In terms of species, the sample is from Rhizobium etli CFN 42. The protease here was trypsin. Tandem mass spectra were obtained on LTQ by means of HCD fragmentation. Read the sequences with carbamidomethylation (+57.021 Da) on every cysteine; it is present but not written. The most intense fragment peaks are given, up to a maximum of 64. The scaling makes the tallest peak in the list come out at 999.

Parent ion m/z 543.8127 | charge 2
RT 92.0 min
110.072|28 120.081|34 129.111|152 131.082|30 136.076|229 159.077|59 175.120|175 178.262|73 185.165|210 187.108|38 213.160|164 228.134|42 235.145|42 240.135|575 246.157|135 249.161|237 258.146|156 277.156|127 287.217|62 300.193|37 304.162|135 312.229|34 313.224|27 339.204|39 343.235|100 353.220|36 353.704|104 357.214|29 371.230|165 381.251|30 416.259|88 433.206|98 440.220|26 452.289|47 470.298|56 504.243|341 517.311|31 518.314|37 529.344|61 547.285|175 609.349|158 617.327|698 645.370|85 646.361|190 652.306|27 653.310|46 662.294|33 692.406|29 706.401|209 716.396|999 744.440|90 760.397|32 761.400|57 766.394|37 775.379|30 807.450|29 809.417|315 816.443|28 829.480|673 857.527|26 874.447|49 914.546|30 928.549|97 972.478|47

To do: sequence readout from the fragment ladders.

Taking the precursor at m/z 543.8127 with its charge of 2+, we get a neutral mass of 1085.611 Da.

y series, read from the C-terminus, starting from water plus a proton (19.018):
y1 175.120: +156.102 = R
y2 304.162: +129.042 = E
y3 433.206: +129.044 = E
y4 504.243: +71.037 = A
y5 617.327: +113.084 = L/I
y6 716.396: +99.069 = V
y7 829.480: +113.084 = L/I
y8 928.549: +99.069 = V
The last y ion falls 158.07 short of MH+, which corresponds to a gap that could be A + S, or G + T

From the N-terminus, the b series, with one proton (1.007) as its origin:
b2 159.077: +158.070 = a gap that could be A + S, or G + T
b3 258.146: +99.069 = V
b4 371.230: +113.084 = L/I
b5 470.298: +99.068 = V

Together the steps give <158.070>VLVLAEER, with each open stretch written as its mass. Leu and Ile weigh the same, so both are written L.

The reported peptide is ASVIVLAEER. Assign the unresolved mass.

AS weighs 158.069, for the gap of 158.070.
Whole peptide: calculated 1085.608 Da, measured 1085.611.

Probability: 99%
Annotation: 131.082 -> a2, 159.077 -> b2, 175.120 -> y1, 185.165 -> internal-VI-CO, 187.108 -> internal-SV, 213.160 -> internal-VI, 240.135 -> b3-H2O, 258.146 -> b3, 300.193 -> internal-SVI, 304.162 -> y2, 312.229 -> internal-VIV, 343.235 -> a4, 353.220 -> b4-H2O, 371.230 -> b4, 433.206 -> y3, 452.289 -> b5-H2O, 470.298 -> b5, 504.243 -> y4, 617.327 -> y5, 716.396 -> y6, 829.480 -> y7, 928.549 -> y8